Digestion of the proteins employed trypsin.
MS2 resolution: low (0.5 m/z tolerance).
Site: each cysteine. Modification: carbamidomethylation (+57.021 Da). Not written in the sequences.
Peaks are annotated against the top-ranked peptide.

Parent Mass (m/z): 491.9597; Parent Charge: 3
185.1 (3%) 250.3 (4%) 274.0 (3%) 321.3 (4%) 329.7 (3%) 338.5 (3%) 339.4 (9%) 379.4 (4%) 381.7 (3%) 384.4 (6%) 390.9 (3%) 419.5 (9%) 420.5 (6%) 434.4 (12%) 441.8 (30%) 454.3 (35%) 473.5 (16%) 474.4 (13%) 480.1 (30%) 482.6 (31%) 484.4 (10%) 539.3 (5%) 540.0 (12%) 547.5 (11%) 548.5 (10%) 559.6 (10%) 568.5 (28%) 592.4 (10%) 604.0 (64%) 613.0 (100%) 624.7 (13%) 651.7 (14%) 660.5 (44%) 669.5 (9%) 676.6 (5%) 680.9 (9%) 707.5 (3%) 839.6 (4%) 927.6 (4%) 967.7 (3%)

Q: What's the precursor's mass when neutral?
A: Multiplying (m/z − 1.00728) by 3 gives a neutral mass of 1472.857 Da.

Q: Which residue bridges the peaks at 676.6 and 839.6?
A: The match is tyrosine (Y): gap 163.0, residue mass 163.1.

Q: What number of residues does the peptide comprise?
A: 12 residues long.

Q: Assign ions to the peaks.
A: 185.1 y1, 321.3 y2, 434.4 y3, 547.5 y4, 676.6 y5, 839.6 y6, 967.7 y8, 484.4 y8(2+), 613.0 y10(2+), 680.9 y11(2+), 454.3 y11(3+), 250.3 b2, 379.4 b3, 927.6 b8, 604.0 y10-18(2+), 390.9 b7-18(2+), 568.5 b10-18(2+)

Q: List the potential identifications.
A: LK[+8.0142]EQGAYEIIK[+8.0142]R[+10.0083]
Certainty: 0.99

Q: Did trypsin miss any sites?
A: No missed sites.